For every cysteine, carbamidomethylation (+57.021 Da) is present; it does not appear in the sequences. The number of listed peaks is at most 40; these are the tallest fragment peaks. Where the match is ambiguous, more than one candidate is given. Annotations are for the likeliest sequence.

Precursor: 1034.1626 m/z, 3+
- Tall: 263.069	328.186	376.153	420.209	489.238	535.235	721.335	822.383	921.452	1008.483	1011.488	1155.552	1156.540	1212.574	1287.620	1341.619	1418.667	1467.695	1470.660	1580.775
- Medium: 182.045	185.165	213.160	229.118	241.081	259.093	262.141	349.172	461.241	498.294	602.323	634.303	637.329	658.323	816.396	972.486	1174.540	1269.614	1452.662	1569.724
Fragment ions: 185.165 is a2+, 213.160 is b2+, 229.118 is internal LD, 241.081 is internal EE-H2O, 259.093 is internal EE, 262.141 is y2+, 328.186 is b3+, 349.172 is y3+, 420.209 is y4+, 498.294 is b5+, 535.235 is y5+, 634.303 is y6+, 658.323 is b6+, 721.335 is y7+, 816.396 is b8+, 822.383 is y8+, 921.452 is y9+, 972.486 is b10+, 1008.483 is y10+, 1155.552 is y11+, 1156.540 is b12-H2O+, 1174.540 is b12+, 1212.574 is y12+, 1269.614 is b13-H2O+, 1287.620 is b13+, 1341.619 is y13+, 1418.667 is b14+, 1452.662 is y14-H2O+, 1470.660 is y14+, 1569.724 is y15+
Assignment: VLDVACGTGVDSIMLVEEGFSVTSVDASDK
Estimated confidence: high
PTMs: only the fixed ones
Elemental formula: C131H214N32O50S2
Precursor error: +1.0 ppm
Bonds covered: 23 of 29
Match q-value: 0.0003
From protein: Glycine N-methyltransferase (Gnmt, P13255)
Residues: 61-90
Species: Rattus norvegicus
Precursor neutral mass: 3099.466 Da

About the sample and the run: This sample is of Rattus norvegicus origin. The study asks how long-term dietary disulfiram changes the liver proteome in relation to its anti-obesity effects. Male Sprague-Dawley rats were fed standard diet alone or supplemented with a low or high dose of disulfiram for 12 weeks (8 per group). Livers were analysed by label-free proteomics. The sample: strain: Sprague-Dawley; material: liver; treatment: disulfiram; dose: 100 mg/kg body weight; medium: standard diet; time: 12 weeks. enzyme=trypsin. Acquisition: HCD on Q Exactive.